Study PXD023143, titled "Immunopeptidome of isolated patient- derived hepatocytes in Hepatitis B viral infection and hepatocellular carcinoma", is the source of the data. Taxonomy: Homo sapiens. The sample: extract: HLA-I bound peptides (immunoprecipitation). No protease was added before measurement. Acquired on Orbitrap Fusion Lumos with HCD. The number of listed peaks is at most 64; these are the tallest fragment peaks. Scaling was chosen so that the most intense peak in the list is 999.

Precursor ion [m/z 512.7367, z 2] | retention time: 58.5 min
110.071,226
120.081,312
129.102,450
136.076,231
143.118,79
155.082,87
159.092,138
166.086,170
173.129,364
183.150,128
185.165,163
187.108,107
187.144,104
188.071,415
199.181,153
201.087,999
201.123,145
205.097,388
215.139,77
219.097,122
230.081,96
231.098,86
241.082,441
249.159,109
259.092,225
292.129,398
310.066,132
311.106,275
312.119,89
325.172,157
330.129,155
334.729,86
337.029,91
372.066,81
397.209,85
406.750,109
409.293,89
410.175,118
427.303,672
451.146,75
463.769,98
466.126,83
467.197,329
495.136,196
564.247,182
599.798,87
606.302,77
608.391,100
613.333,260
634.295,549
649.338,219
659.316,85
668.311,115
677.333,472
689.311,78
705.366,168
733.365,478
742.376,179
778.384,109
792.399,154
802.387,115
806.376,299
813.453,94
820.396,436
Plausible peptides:
  YM(ox)VGPIEEA: 99%
Calculated mass: 1023.4583 Da; Precursor mass error: +0.5 ppm; Backbone bonds with an ion: 6 of 8; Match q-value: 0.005; Protein match: ATP synthase F(1) complex subunit beta, mitochondrial (ATP5F1B, P06576); Protein positions: 508-516; Species: Homo sapiens; Measured neutral mass: 1023.459 Da
Explained peaks:
110.071,226 n/a
120.081,312 n/a
129.102,450 n/a
136.076,231 imm(Y)
143.118,79 n/a
155.082,87 n/a
159.092,138 n/a
166.086,170 n/a
173.129,364 n/a
183.150,128 n/a
185.165,163 n/a
187.108,107 n/a
187.144,104 n/a
188.071,415 n/a
199.181,153 n/a
201.087,999 y2-H2O
201.123,145 n/a
205.097,388 n/a
215.139,77 n/a
219.097,122 y2
230.081,96 n/a
231.098,86 n/a
241.082,441 n/a
249.159,109 n/a
259.092,225 n/a
292.129,398 n/a
310.066,132 n/a
311.106,275 b2
312.119,89 n/a
325.172,157 n/a
330.129,155 y3-H2O
334.729,86 n/a
337.029,91 n/a
372.066,81 n/a
397.209,85 GPIE internal
406.750,109 n/a
409.293,89 n/a
410.175,118 b3
427.303,672 n/a
451.146,75 n/a
463.769,98 n/a
466.126,83 n/a
467.197,329 b4
495.136,196 n/a
564.247,182 b5
599.798,87 n/a
606.302,77 n/a
608.391,100 n/a
613.333,260 b6-CH4SO
634.295,549 n/a
649.338,219 a6
659.316,85 b6-H2O
668.311,115 n/a
677.333,472 b6
689.311,78 n/a
705.366,168 n/a
733.365,478 n/a
742.376,179 b7-CH4SO
778.384,109 a7
792.399,154 n/a
802.387,115 n/a
806.376,299 b7
813.453,94 n/a
820.396,436 n/a